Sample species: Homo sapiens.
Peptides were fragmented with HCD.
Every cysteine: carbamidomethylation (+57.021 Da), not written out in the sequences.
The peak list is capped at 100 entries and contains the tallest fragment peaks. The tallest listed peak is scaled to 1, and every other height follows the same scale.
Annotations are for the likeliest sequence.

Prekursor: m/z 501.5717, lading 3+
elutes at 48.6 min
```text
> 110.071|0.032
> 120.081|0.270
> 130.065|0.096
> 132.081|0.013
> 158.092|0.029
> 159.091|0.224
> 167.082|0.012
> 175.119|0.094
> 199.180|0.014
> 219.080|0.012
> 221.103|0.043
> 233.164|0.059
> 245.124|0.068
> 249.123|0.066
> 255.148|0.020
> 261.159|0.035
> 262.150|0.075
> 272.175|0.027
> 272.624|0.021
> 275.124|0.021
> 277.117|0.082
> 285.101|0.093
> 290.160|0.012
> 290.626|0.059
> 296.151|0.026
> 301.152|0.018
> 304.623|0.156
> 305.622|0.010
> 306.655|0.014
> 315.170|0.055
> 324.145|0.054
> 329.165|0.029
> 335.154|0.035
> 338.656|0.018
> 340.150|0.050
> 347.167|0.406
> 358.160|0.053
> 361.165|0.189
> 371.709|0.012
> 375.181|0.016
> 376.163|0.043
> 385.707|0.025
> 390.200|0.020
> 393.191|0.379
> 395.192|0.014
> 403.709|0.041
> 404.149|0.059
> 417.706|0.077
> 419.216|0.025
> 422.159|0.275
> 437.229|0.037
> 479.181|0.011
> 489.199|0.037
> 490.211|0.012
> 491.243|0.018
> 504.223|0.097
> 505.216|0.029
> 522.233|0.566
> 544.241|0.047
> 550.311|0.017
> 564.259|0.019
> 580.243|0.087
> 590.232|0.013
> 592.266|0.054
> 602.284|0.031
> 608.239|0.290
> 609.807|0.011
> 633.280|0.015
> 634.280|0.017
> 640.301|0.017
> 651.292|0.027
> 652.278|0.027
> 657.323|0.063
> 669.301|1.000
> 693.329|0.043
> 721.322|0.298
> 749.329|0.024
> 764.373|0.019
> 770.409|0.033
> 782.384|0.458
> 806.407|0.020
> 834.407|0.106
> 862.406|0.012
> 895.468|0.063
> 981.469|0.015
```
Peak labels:
175.119 y1 +R
262.150 y2 +S
393.191 y3 +M
522.233 y4 +E
669.301 y5 +F
335.154 y5^2
782.384 y6 +L
895.468 y7 +L
609.807 y9^2 +HW
285.101 b2 +M(+15.99)H
422.159 b3 +H
608.239 b4 +W
304.623 b4^2
721.322 b5 +L
361.165 b5^2
834.407 b6 +L
417.706 b6^2
981.469 b7 +F
491.243 b7^2
158.092 y1-NH3
245.124 y2-NH3
375.181 y3-H2O
376.163 y3-NH3
504.223 y4-H2O
651.292 y5-H2O
652.278 y5-NH3
764.373 y6-H2O
221.103 b2-CH4SO
358.160 b3-CH4SO
404.149 b3-H2O
544.241 b4-CH4SO
590.232 b4-H2O
657.323 b5-CH4SO
770.409 b6-CH4SO
580.243 a4
693.329 a5
806.407 a6
219.080 internal-MS
233.164 internal-LF-CO
249.123 internal-FE-CO
261.159 internal-LF
275.124 internal-HH
277.117 internal-FE
296.151 internal-HW-CO
324.145 internal-HW
390.200 internal-LFE
437.229 internal-HWL
550.311 internal-HWLL
110.071 imm H
120.081 imm F
159.091 imm W
Assignment: M(+15.99)HHWLLFEMSR (confidence 0.99)
Modifications: oxidation on M1
Calculated mass: 1501.6959 Da
Mass error: -1.7 ppm
Intensity explained: 82%
Taxon: Homo sapiens
Stretches of unproven order: M1-H2